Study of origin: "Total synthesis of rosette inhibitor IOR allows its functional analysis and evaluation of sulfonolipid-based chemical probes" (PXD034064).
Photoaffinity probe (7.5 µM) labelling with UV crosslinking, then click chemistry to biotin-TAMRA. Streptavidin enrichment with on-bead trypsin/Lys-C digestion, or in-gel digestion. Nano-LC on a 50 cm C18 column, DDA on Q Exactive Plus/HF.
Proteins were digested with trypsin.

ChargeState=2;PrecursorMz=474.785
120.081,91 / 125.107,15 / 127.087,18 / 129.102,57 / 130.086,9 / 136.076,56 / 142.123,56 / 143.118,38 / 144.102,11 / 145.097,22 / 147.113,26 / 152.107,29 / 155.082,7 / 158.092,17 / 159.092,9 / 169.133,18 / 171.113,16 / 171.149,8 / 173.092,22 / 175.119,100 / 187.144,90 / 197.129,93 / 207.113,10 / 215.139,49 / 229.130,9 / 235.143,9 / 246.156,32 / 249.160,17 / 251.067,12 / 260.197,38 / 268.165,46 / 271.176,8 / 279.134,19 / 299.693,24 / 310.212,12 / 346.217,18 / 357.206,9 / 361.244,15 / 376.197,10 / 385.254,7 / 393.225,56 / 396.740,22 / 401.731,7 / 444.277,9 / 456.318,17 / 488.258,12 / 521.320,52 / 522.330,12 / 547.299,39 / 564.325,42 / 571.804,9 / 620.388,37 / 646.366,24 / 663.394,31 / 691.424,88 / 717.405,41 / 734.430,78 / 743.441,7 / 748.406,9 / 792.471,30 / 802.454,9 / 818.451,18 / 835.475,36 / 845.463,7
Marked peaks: 175.119 y1; 246.156 y2; 393.225 y3; 564.325 y4; 663.394 y5; 734.430 y6; 835.475 y7; 215.139 b2; 158.092 y1-NH3; 229.130 y2-NH3; 376.197 y3-NH3; 547.299 y4-NH3; 646.366 y5-NH3; 717.405 y6-NH3; 818.451 y7-NH3; 197.129 b2-H2O; 268.165 b3-H2O; 187.144 a2; 143.118 int(AV-CO); 145.097 int(TA-CO); 155.082 int(TA-H2O); 171.113 int(AV); 173.092 int(TA); 271.176 int(VK[Carbamyl]); 120.081 imm F
Hits:
- LTAVK[Carbamyl]FAR, 0.90
Matched intensity: 55%
Cleavages seen: 7 of 7
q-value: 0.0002
Protein match: PCI domain-containing protein (PTSG_10905, F2URC3)
Protein positions: 293-300
Taxon: Salpingoeca rosetta
Residues whose order the peaks leave open: none